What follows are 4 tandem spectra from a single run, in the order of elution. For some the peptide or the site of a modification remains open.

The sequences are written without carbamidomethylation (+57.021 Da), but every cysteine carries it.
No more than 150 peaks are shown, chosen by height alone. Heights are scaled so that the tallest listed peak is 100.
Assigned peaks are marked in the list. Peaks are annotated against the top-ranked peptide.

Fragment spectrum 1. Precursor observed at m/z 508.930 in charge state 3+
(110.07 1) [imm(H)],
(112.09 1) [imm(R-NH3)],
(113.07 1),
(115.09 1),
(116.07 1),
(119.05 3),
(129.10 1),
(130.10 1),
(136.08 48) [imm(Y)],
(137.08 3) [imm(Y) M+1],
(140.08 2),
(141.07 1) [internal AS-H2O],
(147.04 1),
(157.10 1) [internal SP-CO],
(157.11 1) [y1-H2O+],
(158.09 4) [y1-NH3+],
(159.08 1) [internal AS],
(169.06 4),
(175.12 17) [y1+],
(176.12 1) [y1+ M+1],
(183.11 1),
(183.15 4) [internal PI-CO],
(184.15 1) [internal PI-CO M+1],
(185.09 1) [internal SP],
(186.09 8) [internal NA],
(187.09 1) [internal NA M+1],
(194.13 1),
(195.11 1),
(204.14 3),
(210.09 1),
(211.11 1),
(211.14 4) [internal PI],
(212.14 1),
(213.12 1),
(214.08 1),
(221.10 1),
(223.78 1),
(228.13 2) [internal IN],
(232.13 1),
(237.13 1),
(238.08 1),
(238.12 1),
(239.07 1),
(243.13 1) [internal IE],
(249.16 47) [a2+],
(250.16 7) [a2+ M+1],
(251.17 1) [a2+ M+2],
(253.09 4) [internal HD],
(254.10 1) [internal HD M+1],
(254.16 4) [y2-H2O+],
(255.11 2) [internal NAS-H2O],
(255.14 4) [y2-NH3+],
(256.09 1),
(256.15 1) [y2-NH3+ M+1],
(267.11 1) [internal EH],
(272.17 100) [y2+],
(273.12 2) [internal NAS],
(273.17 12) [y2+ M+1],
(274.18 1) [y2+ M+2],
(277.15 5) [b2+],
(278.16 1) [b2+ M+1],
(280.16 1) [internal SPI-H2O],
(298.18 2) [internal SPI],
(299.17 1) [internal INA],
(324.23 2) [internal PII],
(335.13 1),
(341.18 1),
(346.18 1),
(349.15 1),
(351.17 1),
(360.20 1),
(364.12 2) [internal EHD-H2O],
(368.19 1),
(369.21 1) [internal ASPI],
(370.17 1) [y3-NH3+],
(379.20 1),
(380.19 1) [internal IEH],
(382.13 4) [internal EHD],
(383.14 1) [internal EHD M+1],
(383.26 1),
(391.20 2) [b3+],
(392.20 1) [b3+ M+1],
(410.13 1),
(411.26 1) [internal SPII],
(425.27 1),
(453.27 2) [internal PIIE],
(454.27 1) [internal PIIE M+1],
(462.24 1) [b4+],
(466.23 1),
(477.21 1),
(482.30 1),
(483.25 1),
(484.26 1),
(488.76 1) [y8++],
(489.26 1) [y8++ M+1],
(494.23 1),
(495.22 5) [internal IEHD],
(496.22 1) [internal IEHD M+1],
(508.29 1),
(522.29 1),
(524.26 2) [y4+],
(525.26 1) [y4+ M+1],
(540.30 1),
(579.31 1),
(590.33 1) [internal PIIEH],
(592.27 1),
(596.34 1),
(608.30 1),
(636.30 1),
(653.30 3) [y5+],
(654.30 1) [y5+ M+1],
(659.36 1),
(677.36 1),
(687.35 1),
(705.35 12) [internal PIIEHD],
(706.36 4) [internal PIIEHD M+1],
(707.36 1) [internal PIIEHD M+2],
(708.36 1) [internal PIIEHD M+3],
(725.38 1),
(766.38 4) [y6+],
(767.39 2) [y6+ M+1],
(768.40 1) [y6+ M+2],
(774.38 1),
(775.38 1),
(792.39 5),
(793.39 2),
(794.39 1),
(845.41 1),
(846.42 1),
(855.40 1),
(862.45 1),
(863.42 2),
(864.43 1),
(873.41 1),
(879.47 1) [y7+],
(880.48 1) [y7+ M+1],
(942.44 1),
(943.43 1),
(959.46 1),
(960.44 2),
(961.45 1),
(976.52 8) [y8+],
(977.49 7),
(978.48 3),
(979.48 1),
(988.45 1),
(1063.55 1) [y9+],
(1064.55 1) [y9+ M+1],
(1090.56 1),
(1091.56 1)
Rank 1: YINASPIIEHDPR, secure, 99%

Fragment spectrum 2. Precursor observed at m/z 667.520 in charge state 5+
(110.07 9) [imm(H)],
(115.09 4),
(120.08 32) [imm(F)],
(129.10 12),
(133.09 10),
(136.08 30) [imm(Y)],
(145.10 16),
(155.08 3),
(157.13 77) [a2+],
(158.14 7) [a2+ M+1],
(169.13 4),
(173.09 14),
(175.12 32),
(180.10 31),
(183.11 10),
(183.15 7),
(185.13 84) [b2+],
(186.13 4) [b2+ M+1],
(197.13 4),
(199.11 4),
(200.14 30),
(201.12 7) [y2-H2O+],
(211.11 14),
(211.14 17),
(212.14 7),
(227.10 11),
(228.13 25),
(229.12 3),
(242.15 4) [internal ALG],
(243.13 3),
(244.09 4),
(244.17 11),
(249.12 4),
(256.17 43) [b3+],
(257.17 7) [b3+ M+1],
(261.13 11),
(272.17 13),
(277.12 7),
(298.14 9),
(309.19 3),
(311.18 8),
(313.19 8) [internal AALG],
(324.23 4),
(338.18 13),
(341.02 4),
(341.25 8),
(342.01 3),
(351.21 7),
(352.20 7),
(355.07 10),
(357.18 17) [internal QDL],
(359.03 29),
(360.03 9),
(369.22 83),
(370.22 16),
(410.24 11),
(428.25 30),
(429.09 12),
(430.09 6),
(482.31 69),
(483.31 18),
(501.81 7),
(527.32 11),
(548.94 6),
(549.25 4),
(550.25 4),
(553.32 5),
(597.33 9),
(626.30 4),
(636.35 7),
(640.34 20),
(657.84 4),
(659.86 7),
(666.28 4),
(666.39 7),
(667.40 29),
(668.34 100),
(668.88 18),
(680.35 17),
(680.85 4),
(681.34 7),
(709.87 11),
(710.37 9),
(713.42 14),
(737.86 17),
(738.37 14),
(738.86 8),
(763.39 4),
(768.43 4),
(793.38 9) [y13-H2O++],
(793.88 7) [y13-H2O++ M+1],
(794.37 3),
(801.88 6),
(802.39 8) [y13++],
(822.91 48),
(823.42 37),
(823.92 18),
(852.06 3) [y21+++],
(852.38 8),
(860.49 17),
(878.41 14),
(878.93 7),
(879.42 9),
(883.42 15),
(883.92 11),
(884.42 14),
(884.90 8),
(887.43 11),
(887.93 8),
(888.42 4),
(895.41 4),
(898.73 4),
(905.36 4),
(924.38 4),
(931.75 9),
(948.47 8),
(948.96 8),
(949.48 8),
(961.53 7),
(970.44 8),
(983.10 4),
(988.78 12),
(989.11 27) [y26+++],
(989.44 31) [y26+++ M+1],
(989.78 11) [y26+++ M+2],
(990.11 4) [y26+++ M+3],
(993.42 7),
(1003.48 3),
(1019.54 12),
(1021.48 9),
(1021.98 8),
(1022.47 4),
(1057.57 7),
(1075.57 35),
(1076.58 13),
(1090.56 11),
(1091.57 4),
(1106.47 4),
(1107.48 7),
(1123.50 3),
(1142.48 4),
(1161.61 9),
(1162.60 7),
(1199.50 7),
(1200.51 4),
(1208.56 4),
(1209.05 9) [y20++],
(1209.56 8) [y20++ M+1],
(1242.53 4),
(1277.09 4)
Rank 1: LAALGPEGAHGDTTFEYQDLCRQHM[Oxidation]ATKSL, uncertain, 60%

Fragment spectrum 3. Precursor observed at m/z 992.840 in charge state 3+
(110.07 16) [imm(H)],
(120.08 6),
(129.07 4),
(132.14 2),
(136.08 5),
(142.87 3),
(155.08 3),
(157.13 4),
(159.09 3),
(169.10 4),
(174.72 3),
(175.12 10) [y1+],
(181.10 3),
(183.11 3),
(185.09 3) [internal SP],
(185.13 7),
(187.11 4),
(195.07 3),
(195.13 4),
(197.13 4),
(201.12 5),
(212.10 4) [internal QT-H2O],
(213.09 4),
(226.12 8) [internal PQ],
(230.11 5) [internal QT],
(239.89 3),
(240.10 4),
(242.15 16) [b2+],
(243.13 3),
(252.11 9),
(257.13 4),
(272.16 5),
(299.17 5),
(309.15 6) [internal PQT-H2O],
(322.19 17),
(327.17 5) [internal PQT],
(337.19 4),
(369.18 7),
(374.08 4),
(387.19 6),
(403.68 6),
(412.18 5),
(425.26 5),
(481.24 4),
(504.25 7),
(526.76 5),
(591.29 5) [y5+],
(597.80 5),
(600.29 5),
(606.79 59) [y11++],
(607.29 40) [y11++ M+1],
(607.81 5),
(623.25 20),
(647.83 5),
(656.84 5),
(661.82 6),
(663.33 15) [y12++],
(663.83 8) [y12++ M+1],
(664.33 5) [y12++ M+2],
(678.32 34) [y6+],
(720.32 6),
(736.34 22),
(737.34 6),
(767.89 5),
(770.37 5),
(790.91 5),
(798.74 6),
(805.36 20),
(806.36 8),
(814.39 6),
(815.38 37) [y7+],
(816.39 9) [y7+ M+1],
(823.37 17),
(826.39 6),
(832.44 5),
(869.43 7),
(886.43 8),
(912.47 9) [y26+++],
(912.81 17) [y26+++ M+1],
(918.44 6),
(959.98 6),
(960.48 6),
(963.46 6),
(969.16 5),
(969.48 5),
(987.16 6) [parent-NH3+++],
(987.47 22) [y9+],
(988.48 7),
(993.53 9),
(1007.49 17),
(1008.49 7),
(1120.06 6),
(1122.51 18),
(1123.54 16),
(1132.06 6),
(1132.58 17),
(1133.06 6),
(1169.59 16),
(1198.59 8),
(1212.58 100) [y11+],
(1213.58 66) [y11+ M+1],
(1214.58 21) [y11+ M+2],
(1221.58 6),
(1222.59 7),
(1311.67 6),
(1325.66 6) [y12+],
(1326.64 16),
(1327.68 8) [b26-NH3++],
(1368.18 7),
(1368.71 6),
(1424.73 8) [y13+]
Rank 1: QILQTGVGQREEAAAVLPQTAHSTSPMR, probable, 90%

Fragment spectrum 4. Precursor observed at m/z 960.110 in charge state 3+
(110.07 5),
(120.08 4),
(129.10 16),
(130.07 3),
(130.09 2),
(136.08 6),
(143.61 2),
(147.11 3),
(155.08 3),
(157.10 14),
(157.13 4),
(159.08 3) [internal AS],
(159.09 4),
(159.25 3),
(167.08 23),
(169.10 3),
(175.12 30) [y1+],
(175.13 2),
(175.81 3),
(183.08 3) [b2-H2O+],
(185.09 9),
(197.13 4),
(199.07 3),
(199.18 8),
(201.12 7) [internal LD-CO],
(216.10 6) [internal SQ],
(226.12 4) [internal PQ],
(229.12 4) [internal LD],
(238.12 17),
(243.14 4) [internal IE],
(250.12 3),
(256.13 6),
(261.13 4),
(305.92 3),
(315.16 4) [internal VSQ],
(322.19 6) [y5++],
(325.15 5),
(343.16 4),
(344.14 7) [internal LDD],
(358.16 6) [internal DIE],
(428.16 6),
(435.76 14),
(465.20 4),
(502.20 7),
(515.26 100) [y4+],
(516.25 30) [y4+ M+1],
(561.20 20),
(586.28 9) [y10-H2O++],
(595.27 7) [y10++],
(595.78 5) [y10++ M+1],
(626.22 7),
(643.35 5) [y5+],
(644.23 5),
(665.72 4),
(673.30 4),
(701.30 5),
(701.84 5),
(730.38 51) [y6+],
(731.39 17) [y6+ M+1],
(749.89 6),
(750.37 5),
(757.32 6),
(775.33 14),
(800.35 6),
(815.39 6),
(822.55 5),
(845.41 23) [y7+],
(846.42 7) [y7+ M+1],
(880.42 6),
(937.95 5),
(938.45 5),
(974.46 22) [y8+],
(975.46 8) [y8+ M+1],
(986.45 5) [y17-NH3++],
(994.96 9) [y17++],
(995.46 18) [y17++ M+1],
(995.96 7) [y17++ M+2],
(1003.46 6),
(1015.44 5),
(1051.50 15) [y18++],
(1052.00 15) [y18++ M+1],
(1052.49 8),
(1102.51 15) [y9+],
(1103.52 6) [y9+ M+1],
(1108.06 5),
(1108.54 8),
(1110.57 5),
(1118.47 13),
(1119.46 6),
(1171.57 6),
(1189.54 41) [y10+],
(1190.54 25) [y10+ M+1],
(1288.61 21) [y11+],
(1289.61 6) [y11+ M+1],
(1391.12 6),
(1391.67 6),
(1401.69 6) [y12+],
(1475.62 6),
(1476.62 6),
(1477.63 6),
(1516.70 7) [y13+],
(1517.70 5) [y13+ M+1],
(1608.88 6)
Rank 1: [Acetyl]-SASCDTLLDDIEDIVSQEDSKPQDR, probable, 90%

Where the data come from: Derived from Homo sapiens. These are HCD spectra.